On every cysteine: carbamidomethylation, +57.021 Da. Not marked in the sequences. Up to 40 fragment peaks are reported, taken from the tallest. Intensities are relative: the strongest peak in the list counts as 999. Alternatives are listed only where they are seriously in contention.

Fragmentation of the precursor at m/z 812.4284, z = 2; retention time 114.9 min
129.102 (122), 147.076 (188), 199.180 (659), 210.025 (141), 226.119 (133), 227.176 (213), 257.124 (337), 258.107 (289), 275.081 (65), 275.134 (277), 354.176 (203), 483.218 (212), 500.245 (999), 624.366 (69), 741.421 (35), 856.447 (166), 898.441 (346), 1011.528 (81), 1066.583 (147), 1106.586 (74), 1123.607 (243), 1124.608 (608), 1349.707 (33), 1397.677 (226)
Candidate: IIGGCGPIDKLPQQQ
Est. probability: 0.99
Other candidates: none
Molecular formula: C70H118N20O22S | Matched intensity: 88% | Cleavages seen: 9 of 14 | Protein match: DUF4223 domain-containing protein (PP_1249, Q88NG0) | Residues: 49-63 | Organism: Pseudomonas putida | Precursor neutral mass: 1622.842 Da | Residues whose order the peaks leave open: G3-C5, P7-I8, P12-Q13
Fragment matches: 500.245 [y4], 199.180 [a2], 1124.608 [b11], 257.124 [y2-H2O], 258.107 [y2-NH3], 275.134 [y2], 1123.607 [y10], 1397.677 [y13], 227.176 [b2], 483.218 [y4-NH3], 354.176 [int PQQ], 147.076 [y1], 856.447 [y7], 1066.583 [y9], 226.119 [int PQ], 1011.528 [b10], 1106.586 [b11-H2O], 275.081 [int GGC], 741.421 [y6], 1349.707 [b13]

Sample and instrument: The material is from Pseudomonas putida KT2440. Conditions of this sample: strain: PaW85 (KT2440 isogenic); material: whole cells; genotype: wild type; medium: M9 glucose + casamino acids; time: mid-log phase. The proteins underwent trypsin digestion. The instrument in this experiment was LTQ Orbitrap XL.